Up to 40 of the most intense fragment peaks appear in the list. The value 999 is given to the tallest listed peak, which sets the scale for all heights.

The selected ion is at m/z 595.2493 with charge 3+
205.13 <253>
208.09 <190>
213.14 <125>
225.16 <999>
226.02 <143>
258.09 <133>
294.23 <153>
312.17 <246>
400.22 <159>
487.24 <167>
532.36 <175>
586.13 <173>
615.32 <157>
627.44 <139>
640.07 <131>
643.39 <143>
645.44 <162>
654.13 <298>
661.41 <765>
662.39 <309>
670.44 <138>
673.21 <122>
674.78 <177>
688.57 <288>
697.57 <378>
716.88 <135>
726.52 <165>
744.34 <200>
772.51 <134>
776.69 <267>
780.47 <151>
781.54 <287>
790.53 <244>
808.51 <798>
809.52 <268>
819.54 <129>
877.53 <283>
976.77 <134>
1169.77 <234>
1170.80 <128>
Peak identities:
* 225.16 = b2+
* 808.51 = b7+
* 661.41 = b6+
* 697.57 = b12++
* 662.39 = b6+ isotope
* 654.13 = b11++
* 688.57 = b12-H2O++
* 781.54 = b13-H2O++
* 877.53 = y7+
* 809.52 = b7+ isotope
* 205.13 = y2+
* 312.17 = b3+
* 790.53 = b13++ or b7-H2O+
* 1169.77 = b10+
* 532.36 = b5+
* 615.32 = y5+
* 294.23 = b3-H2O+
* 780.47 = y13++
* 643.39 = b6-H2O+
* 1170.80 = b10+ isotope
Putative peptide: SHSYGEFVFDHSWAD
Probability correct: 99%
Mods: none
Molecular formula: C82H102N20O26
Explained intensity: 68%
Precursor neutral mass: 1782.726 Da
Residues whose order the peaks leave open: S1-H2, Y4-G5, F9-D10, A14-D15

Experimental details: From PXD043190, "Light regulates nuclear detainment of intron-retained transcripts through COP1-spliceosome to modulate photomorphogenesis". The sample comes from Arabidopsis thaliana. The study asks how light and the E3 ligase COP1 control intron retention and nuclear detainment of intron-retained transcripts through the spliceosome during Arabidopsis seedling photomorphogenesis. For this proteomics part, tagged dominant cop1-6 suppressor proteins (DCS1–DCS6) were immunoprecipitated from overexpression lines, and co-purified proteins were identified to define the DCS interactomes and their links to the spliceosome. Sample conditions: genotype: DCS4 overexpression (Flag tag); treatment: immunoprecipitation bait DCS4 (Flag tag). Cleavage enzyme: trypsin. Peptides were fragmented with HCD and the spectra were recorded on Orbitrap Fusion. Fragment m/z values are accurate only to about 0.5.